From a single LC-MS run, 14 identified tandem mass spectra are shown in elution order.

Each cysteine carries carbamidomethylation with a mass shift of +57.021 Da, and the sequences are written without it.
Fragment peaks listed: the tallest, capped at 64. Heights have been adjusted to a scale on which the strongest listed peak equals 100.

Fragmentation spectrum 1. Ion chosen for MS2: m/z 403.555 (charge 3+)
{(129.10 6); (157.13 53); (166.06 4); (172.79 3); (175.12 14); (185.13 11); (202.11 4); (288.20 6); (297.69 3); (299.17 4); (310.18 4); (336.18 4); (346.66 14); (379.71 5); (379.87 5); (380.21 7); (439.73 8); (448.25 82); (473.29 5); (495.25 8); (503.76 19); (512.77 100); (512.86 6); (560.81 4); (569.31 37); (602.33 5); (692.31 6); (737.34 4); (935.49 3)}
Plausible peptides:
1. ALEHREANLR: 99%
Explained intensity: 82%
Residues the ladder does not order: A7-N8
Fragment annotation:
512.77 y8²⁺
448.25 y7²⁺
157.13 a2
569.31 y9²⁺
503.76 y8-H2O²⁺
175.12 y1
185.13 b2
439.73 y7-NH3²⁺
288.20 y2
602.33 y5
379.71 y6²⁺
379.87 y9³⁺
473.29 y4
299.17 y7³⁺

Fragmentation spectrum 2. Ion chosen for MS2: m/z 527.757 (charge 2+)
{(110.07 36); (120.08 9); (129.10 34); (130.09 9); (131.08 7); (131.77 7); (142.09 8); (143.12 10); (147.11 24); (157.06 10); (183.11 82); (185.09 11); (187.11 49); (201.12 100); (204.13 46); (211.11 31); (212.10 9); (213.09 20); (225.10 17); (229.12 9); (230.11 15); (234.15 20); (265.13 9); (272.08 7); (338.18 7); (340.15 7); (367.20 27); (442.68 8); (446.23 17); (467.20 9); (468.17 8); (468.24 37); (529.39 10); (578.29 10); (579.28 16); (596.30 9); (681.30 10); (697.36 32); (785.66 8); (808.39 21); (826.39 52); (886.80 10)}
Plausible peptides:
1. EVETQTYGK: 99%
Explained intensity: 61%
Residues the ladder does not order: E1-V2
Fragment annotation:
201.12 a2
826.39 y7
187.11 y2-NH3
204.13 y2
468.24 y4
129.10 y1-H2O
697.36 y6
211.11 b2-H2O
367.20 y3
147.11 y1
808.39 y7-H2O
579.28 y5-NH3
230.11 internal-TQ
578.29 y5-H2O
229.12 b2
212.10 internal-TQ-H2O
596.30 y5
130.09 y1-NH3
340.15 b3-H2O

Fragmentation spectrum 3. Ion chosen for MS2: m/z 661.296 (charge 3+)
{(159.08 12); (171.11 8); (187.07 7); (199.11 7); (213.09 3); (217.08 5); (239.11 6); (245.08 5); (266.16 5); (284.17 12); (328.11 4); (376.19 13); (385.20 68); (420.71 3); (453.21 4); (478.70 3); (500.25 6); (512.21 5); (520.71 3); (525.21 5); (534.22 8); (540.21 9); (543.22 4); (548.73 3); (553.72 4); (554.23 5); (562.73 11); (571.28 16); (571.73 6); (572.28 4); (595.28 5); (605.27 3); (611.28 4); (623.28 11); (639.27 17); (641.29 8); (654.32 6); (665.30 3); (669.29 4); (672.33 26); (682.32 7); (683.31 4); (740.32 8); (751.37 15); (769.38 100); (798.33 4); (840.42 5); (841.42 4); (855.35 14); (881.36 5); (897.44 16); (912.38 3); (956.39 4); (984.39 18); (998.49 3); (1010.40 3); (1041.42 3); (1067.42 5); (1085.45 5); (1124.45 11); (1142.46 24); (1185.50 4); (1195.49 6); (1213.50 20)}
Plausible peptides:
1. GEDTHVTDETGAPTADTHK: 99%
Explained intensity: 85%
Residues the ladder does not order: G1-E2, D3-H5, D16-T17, H18-K19
Fragment annotation:
769.38 y7
385.20 y7²⁺
672.33 y6
1142.46 b11
1213.50 b12
984.39 b9
639.27 b6
571.28 y5
897.44 y9
751.37 y7-H2O
855.35 b8
376.19 y7-H2O²⁺
284.17 y2
159.08 a2
562.73 b11-H2O²⁺
1124.45 b11-H2O
623.28 internal-PTADTH
540.21 b5
534.22 b10-H2O²⁺
740.32 b7
171.11 internal-PT-CO
187.07 b2
199.11 internal-PT
239.11 internal-TH
654.32 y6-H2O
500.25 y4
1195.49 b12-H2O
571.73 b11²⁺
245.08 internal-ED
840.42 y8
512.21 a5
217.08 internal-DT
1067.42 b10-H2O
266.16 y2-H2O
1185.50 a12
611.28 a6
956.39 a9
543.22 b10²⁺
453.21 internal-DTHV
998.49 y10
420.71 y8²⁺

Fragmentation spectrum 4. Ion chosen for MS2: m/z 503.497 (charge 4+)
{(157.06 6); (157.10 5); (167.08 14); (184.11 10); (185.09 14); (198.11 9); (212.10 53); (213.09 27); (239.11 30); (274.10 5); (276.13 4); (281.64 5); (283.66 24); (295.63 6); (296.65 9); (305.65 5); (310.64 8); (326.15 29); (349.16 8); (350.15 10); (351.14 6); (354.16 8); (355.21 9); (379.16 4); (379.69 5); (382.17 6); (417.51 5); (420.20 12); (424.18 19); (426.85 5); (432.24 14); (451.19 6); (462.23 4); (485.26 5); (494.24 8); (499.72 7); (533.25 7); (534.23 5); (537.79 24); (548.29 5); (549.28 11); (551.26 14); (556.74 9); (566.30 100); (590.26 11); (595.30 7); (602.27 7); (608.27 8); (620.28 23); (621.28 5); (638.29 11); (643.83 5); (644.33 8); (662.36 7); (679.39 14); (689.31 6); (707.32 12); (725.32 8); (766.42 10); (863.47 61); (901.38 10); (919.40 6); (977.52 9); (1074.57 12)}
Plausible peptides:
1. THSPAGSSPDPNPSIPNHAK: 99%
Explained intensity: 78%
Residues the ladder does not order: T1-H2, P16-N17, H18-K20
Fragment annotation:
566.30 y5
863.47 y8
212.10 b4²⁺
239.11 b2
326.15 b3
213.09 internal-PD
537.79 y10²⁺
283.66 y5²⁺
620.28 b7-H2O
424.18 internal-PDPN
551.26 b6
185.09 internal-SP
167.08 internal-SP-H2O
432.24 y8²⁺
679.39 y6
707.32 b8-H2O
1074.57 y10
420.20 internal-PNHA
638.29 b7
549.28 y5-NH3
766.42 y7
977.52 y9
355.21 y3
494.24 b5
644.33 y12²⁺ M+1
725.32 b8
349.16 internal-PNH
608.27 internal-PDPNPS
310.64 b7-H2O²⁺
354.16 b8-H2O²⁺
595.30 y11²⁺
662.36 y6-NH3
533.25 b6-H2O
919.40 b10-H2O
643.83 y12²⁺
157.10 internal-SP-CO
276.13 b6²⁺

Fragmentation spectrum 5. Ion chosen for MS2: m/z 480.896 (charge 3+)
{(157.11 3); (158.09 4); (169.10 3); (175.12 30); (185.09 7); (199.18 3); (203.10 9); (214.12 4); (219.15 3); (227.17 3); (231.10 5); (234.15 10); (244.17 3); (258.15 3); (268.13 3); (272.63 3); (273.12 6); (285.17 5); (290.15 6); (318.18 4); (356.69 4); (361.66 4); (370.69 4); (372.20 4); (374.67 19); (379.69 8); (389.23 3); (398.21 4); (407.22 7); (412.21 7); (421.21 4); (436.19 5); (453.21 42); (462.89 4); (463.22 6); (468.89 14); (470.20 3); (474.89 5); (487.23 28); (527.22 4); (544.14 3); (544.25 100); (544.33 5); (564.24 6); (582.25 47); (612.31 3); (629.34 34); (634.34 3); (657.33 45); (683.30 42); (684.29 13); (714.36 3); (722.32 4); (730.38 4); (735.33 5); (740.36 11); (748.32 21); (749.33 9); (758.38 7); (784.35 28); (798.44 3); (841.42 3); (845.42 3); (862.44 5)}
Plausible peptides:
1. RQSDGLTTEYDR: 99%
Explained intensity: 71%
Residues the ladder does not order: R1-Q2
Fragment annotation:
544.25 b5
582.25 y4
657.33 b6
453.21 y3
683.30 y5
629.34 a6
175.12 y1
784.35 y6
487.23 b4
203.10 internal-TT
379.69 b7²⁺
758.38 b7
185.09 internal-TT-H2O
290.15 y2
273.12 y2-NH3
564.24 y4-H2O
474.89 parent-H2O³⁺
231.10 internal-TE
285.17 b2
436.19 y3-NH3
421.21 b8-H2O²⁺
527.22 b5-NH3
372.20 b3
730.38 a7
158.09 y1-NH3
370.69 b7-H2O²⁺
272.63 b5²⁺
157.11 y1-H2O
470.20 b4-NH3
841.42 b8-H2O

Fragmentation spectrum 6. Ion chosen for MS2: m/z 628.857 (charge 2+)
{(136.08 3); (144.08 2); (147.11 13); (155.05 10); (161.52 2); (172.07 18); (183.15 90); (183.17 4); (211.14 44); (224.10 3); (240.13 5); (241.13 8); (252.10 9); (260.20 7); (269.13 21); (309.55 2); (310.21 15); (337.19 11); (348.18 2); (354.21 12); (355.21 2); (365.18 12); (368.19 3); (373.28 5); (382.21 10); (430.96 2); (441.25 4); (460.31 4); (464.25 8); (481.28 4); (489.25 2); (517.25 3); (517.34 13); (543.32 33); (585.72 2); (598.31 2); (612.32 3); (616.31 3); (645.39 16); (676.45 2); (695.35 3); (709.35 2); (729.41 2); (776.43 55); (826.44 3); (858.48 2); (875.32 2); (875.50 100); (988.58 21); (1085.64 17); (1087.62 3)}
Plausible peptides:
1. GNPIVMQGSLLK: 99%
Explained intensity: 89%
Residues the ladder does not order: G1-N2
Fragment annotation:
875.50 y8
183.15 internal-PI-CO
776.43 y7
211.14 internal-PI
543.32 y10²⁺
269.13 b3
988.58 y9
172.07 b2
1085.64 y10
645.39 y6
310.21 internal-PIV
147.11 y1
517.34 y5
365.18 b4-NH3
354.21 a4
155.05 b2-NH3
382.21 b4
252.10 b3-NH3
241.13 a3
464.25 b5-NH3
260.20 y2
373.28 y3
481.28 b5
460.31 y4
441.25 internal-PIVM
612.32 b6
858.48 y8-NH3
144.08 a2

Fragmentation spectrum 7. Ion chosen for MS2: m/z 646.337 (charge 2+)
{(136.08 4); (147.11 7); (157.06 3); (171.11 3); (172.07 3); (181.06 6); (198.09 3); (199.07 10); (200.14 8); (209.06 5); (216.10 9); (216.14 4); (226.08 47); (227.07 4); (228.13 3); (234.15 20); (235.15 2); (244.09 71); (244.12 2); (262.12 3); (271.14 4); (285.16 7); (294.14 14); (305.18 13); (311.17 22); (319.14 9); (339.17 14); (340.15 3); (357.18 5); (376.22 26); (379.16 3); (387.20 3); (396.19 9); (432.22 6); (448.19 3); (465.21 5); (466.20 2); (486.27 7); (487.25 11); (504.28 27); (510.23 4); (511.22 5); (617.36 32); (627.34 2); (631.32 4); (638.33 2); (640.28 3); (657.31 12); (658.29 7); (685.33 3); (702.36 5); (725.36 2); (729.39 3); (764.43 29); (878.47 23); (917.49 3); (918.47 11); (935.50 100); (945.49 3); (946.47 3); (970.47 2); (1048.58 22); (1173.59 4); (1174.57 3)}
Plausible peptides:
1. ENIGNFIQAASK: 99%
Explained intensity: 81%
Residues the ladder does not order: E1-N2
Fragment annotation:
935.50 y9
244.09 b2
226.08 b2-H2O
617.36 y6
764.43 y7
504.28 y5
376.22 y4
878.47 y8
1048.58 y10
234.15 y2
339.17 b3-H2O
305.18 y3
657.31 b6-H2O
487.25 y5-NH3
918.47 y9-NH3
216.10 a2
396.19 b4-H2O
319.14 internal-GNF
200.14 internal-NI-CO
147.11 y1
285.16 internal-NIG
486.27 y5-H2O
432.22 internal-IGNF
357.18 b3
511.22 b5-NH3
227.07 b2-NH3
510.23 b5-H2O
271.14 internal-QAA
216.14 y2-H2O
340.15 b3-NH3
171.11 internal-IG
262.12 internal-NF
917.49 y9-H2O
172.07 internal-GN
228.13 internal-NI
970.47 b9-NH3

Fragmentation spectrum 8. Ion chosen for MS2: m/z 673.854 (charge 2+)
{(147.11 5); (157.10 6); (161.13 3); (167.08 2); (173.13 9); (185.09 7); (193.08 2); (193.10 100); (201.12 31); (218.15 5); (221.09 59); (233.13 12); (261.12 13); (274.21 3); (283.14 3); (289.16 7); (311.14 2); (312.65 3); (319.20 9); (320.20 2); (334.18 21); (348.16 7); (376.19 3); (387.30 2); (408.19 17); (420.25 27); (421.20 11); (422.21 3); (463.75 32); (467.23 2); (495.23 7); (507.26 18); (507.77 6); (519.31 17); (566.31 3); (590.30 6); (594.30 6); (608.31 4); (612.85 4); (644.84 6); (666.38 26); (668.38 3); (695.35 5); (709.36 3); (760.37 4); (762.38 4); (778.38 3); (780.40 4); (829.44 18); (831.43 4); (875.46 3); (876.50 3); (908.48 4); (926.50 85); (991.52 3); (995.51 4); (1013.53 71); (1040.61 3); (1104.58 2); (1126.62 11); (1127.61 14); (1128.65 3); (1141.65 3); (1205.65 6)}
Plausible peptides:
1. GYISPYFVTTAK: 99%
Explained intensity: 82%
Residues the ladder does not order: G1-Y2
Fragment annotation:
193.10 a2
926.50 y8
1013.53 y9
221.09 b2
463.75 y8²⁺
201.12 y2-NH3
420.25 y4
666.38 y6
334.18 b3
507.26 y9²⁺
829.44 y7
408.19 internal-PYF
519.31 y5
1127.61 y10 M+1
261.12 internal-PY
233.13 internal-PY-CO
1126.62 y10
319.20 y3
348.16 internal-SPY
495.23 internal-SPYF
185.09 internal-SP
157.10 internal-SP-CO
147.11 y1
218.15 y2
608.31 internal-PYFVT
908.48 y8-H2O
709.36 internal-PYFVTT
283.14 internal-YF-CO
311.14 internal-YF
167.08 internal-SP-H2O

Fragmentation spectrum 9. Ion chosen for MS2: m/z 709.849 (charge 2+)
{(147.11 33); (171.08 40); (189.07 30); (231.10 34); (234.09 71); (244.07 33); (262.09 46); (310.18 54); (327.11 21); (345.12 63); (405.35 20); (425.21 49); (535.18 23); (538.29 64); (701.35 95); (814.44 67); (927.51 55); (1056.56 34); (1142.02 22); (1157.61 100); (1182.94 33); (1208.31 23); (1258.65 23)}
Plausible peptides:
1. CTTELIYIDYK: 99%
Explained intensity: 80%
Residues the ladder does not order: none
Fragment annotation:
1157.61 y9
701.35 y5
234.09 a2
814.44 y6
538.29 y4
345.12 b3-H2O
927.51 y7
310.18 y2
425.21 y3
262.09 b2
1056.56 y8
231.10 internal-TE
244.07 b2-H2O
147.11 y1
1258.65 y10

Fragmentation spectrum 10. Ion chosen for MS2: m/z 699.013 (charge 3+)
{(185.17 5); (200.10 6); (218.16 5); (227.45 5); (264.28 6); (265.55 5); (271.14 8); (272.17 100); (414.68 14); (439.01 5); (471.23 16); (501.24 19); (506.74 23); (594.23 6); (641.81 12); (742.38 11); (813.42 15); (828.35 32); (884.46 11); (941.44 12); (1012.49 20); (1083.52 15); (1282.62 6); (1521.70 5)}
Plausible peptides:
1. HFTSPEELAAQAAQLGGDPR: 90%
Explained intensity: 83%
Residues the ladder does not order: H1-E7, Q14-L15, G16-D18, P19-R20
Fragment annotation:
272.17 y2
828.35 b7
506.74 b9²⁺
501.24 y5
471.23 b8²⁺
1083.52 b10
813.42 y8
414.68 b7²⁺
641.81 b12²⁺
941.44 b8
884.46 y9
742.38 y7
271.14 internal-AAQ
1282.62 b12
200.10 internal-AQ

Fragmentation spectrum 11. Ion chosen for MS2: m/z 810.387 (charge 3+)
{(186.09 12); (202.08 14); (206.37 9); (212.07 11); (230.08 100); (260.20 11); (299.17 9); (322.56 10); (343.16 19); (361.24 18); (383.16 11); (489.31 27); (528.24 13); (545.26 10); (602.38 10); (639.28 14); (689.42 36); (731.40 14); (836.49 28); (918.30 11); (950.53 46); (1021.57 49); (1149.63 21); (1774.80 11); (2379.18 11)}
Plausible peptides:
1. DNLGQQSFNM(ox)EQANFSIQTLK: 99%
Explained intensity: 86%
Residues the ladder does not order: D1-N2, G4-Q5, Q6-E11, L20-K21
Fragment annotation:
230.08 b2
1021.57 y9
950.53 y8
689.42 y6
836.49 y7
489.31 y4
1149.63 y10
343.16 b3
361.24 y3
202.08 a2
639.28 b6-NH3
528.24 b5
186.09 internal-GQ
260.20 y2
212.07 b2-H2O
383.16 b4-NH3
602.38 y5
299.17 internal-LGQ

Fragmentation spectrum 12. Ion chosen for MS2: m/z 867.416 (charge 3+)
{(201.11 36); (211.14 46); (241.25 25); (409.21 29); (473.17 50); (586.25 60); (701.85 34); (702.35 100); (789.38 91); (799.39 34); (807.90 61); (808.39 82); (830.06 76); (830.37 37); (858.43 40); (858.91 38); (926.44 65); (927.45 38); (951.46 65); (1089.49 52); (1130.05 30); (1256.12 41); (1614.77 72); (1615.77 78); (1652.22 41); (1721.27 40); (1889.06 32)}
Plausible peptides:
1. IPMDEIWTPDLTVYHSPDSQQK: 99%
Explained intensity: 69%
Residues the ladder does not order: I1-P2, D4-E5, P9-D10, L11-V13, P17-K22
Fragment annotation:
702.35 y6
789.38 y7
808.39 y14²⁺ M+1
1615.77 y14 M+1
1614.77 y14
951.46 y16²⁺
926.44 y8
807.90 y14²⁺
586.25 b5
1089.49 y9
473.17 internal-PMDE
211.14 b2
858.43 y15²⁺
799.39 y14-NH3²⁺
701.85 y12²⁺
1130.05 y19²⁺

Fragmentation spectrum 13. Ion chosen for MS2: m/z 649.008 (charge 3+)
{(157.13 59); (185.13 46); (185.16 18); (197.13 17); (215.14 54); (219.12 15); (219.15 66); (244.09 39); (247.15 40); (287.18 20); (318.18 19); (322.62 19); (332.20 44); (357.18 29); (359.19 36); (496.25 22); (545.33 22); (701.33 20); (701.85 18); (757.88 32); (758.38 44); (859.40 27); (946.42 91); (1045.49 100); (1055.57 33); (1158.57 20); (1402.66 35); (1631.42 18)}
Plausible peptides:
1. LAFVLGGEIVSTFDHPDK: 99%
Explained intensity: 68%
Residues the ladder does not order: L1-A2, G6-E8, T12-D14, P16-K18
Fragment annotation:
1045.49 y9
946.42 y8
219.15 internal-FV-CO
157.13 a2
185.13 b2
758.38 y14²⁺ M+1
332.20 b3
247.15 internal-FV
244.09 internal-GGE
359.19 y3
757.88 y14²⁺
859.40 y7
496.25 y4
701.33 y13²⁺
1158.57 y10

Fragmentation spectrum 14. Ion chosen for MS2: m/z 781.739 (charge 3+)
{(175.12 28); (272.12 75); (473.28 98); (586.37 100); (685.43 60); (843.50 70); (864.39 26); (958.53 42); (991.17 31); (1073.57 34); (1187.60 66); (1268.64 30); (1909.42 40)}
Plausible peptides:
1. GDVIWNTATVVNDDGTVLGIQR: 90%
Explained intensity: 82%
Residues the ladder does not order: G1-V3, I4-V11, G15-T16, G19-Q21
Fragment annotation:
586.37 y5
473.28 y4
272.12 b3
843.50 y8
1187.60 y11
685.43 y6
958.53 y9
1073.57 y10
175.12 y1

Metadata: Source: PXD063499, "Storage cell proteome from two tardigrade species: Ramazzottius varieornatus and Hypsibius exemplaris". Species listed for the study: Ramazzottius varieornatus and Hypsibius exemplaris. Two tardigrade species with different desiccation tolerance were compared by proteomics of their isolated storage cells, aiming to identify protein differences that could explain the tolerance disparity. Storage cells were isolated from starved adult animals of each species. Storage cells from 100 starved adults per replicate isolated in HBSS, filtered (35 µm), processed with iST kit (lysis, trypsin digestion); nanoLC C18 120 min gradient, Orbitrap Exploris 480 with FAIMS (CV -45/-60), DDA HCD. Sample conditions: material: storage cells; treatment: starved 48 h. Cleavage enzyme: trypsin. Instrument used: Orbitrap Exploris 480. Fragmentation used: HCD.